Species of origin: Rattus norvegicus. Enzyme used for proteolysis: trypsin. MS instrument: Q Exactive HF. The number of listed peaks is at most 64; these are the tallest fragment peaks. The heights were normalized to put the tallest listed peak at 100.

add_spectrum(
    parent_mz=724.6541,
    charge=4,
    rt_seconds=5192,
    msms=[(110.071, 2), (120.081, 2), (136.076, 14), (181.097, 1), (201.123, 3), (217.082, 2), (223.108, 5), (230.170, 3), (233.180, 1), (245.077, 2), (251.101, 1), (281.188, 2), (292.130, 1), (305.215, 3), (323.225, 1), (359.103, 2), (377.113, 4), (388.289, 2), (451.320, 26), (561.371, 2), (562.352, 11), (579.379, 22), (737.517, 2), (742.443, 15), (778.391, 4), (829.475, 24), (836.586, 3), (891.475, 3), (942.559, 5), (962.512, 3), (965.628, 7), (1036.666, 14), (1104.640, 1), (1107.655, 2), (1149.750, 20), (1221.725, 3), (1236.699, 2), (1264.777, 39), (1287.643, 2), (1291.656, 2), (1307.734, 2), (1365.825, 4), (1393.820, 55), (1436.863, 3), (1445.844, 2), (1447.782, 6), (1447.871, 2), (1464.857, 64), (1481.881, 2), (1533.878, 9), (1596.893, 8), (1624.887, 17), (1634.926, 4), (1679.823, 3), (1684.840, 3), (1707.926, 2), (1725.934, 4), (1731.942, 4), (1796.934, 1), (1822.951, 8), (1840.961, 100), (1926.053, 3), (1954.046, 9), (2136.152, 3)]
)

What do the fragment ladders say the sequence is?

The precursor at m/z 724.6541 with charge 4+ has a neutral mass of 2894.587 Da.

In the y series, reading runs from the C-terminus and begins at water plus a proton (19.018):
y1 451.320: +432.302 = K(+304.21)
y2 579.379: +128.059 = Q
y3 742.443: +163.064 = Y
y4 829.475: +87.032 = S
y5 942.559: +113.084 = L/I
Between the last y ion and the whole peptide (MH+): 1953.04 = an unread stretch

Here is the b series, read from the N-terminus and starting from a proton (1.007):
b1 737.517: +736.510 = K(+304.21) with the terminal +304.21
b2 836.586: +99.069 = V
b3 965.628: +129.042 = E
b4 1036.666: +71.038 = A
b5 1149.750: +113.084 = L/I
b6 1264.777: +115.027 = D
b7 1393.820: +129.043 = E
b8 1464.857: +71.037 = A
b9 1624.887: +160.030 = C(+57.02)
b10 1725.934: +101.047 = T
b11 1840.961: +115.027 = D
b12 1954.046: +113.085 = L/I

Sequence matched: [+304.2071]-K[+304.2071]VEALDEAC[+57.0215]TDLLSYQK[+304.2071] (theoretical mass 2894.588 Da). These steps cannot tell L from I.

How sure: 0.99
Ions assigned: y1 = 451.320, y2 = 579.379, y3 = 742.443, y4 = 829.475, y5 = 942.559, b1 = 737.517, b2 = 836.586, b3 = 965.628, b4 = 1036.666, b5 = 1149.750, b6 = 1264.777, b7 = 1393.820, b8 = 1464.857, b9 = 1624.887, b10 = 1725.934, b11 = 1840.961, b12 = 1954.046, y2-H2O = 561.371, y2-NH3 = 562.352, b10-H2O = 1707.926, b11-H2O = 1822.951, b14-H2O = 2136.152, a7 = 1365.825, a8 = 1436.863, a9 = 1596.893, a12 = 1926.053, LS internal = 201.123, TD internal = 217.082, SY-CO internal = 223.108, DE internal = 245.077, SY internal = 251.101, YQ internal = 292.130, C[+57.0215]TD-H2O internal = 359.103, C[+57.0215]TD internal = 377.113, Y immonium = 136.076, cleaved tag = 305.215